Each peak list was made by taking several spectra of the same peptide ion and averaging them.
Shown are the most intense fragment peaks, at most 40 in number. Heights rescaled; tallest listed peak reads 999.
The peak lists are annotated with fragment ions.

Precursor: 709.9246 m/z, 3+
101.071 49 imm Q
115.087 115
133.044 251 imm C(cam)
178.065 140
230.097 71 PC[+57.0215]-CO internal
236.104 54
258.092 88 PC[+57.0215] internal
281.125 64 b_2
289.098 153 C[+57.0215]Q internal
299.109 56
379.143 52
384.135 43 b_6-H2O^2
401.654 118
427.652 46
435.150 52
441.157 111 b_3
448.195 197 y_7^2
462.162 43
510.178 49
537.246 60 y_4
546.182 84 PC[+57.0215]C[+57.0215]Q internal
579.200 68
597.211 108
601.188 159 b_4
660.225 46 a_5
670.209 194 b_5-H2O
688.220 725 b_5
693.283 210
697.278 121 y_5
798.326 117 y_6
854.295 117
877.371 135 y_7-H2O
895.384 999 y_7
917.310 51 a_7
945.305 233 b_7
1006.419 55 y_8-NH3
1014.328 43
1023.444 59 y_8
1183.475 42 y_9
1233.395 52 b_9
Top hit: [+42.0106]-THC[+57.0215]C[+57.0215]SPC[+57.0215]C[+57.0215]QPTC[+57.0215]C[+57.0215]RTT, near certain, 99%
Mods: acetylation on the N-terminus, carbamidomethylation on C3, carbamidomethylation on C4, carbamidomethylation on C7, carbamidomethylation on C8, carbamidomethylation on C12 and carbamidomethylation on C13; Formula: C78H126N28O30S6; Explained intensity: 77%

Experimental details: This sample is of Homo sapiens origin. Frag. method: HCD.